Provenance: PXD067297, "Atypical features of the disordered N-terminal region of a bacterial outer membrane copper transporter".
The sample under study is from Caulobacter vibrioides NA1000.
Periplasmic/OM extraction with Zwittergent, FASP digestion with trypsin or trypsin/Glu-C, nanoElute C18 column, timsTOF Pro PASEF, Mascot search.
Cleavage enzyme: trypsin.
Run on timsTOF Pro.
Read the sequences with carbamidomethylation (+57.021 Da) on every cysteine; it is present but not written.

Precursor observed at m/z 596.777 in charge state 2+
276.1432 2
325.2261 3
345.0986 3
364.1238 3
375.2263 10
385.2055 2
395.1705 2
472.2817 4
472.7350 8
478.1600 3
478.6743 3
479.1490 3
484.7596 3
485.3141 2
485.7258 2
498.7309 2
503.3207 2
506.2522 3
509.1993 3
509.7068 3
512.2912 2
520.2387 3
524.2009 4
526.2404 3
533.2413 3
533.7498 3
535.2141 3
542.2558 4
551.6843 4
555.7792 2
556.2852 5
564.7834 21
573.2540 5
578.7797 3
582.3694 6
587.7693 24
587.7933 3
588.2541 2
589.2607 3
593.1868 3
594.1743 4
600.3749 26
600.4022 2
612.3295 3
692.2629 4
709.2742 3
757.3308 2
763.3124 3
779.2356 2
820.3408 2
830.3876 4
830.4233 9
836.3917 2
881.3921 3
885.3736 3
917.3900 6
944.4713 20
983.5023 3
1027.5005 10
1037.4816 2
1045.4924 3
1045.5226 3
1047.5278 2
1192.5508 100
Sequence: M(+15.99)TNDDPKVEK
Match confidence: 99%
PTMs: oxidation on M1; Theoretical neutral mass: 1191.5442 Da; Share of listed intensity explained: 65%; Cleavages seen: 8 of 9; Protein match: Disulfide bond formation protein B (CCNA_02279, A0A0H3CBN9); Position in protein: 1-10; Protein's organism: Caulobacter vibrioides; Neutral mass: 1191.539 Da; Residues whose order the peaks leave open: E9-K10
Labelled peaks:
int(PKV)	325.2261
y3	375.2263
y8++	472.7350
b4	478.1600
y4-H2O	485.3141
y4	503.3207
precursor-CH4SO++	564.7834
y5-H2O	582.3694
precursor-H2O++	587.7693
b5	593.1868
y5	600.3749
y7	830.4233
b8	917.3900
y8	944.4713
y9-H2O	1027.5005
y9	1045.5226
precursor	1192.5508